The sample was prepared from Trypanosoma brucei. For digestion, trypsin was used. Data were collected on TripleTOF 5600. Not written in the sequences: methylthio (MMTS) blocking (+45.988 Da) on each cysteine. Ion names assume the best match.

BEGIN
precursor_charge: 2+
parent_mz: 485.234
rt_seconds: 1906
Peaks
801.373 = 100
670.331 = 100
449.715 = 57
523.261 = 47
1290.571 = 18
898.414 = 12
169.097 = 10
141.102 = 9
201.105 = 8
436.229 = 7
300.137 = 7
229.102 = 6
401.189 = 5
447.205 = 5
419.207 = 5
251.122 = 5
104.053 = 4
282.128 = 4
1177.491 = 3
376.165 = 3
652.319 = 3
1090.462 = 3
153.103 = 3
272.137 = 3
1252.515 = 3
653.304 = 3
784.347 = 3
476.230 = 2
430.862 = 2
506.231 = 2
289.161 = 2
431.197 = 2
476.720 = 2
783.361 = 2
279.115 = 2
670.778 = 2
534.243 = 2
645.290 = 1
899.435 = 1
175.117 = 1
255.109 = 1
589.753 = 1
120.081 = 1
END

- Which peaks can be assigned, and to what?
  {"104.053": "imm M", "120.081": "imm F", "141.102": "a2", "169.097": "b2", "175.117": "y1", "201.105": "internal PM-28", "229.102": "internal PM", "251.122": "internal MF-28", "279.115": "internal MF", "282.128": "b3-18", "289.161": "y2", "300.137": "b3", "376.165": "internal PMF", "401.189": "y6^2+", "419.207": "y3-17", "436.229": "y3", "447.205": "b4", "449.715": "y7^2+", "476.230": "precursor-18^2+", "476.720": "precursor-17^2+", "506.231": "y4-17", "523.261": "y4", "534.243": "b5", "652.319": "y5-18", "653.304": "y5-17", "670.331": "y5", "783.361": "y6-18", "784.347": "y6-17", "801.373": "y6", "898.414": "y7"}

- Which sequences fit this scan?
  APMFSFNR
Est. probability: 0.99
Could also be: none

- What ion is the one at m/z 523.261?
  Peak m/z 523.261 -> y4: the last 4 residues (SFNR), charge 1+.

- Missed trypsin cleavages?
  Count: 0.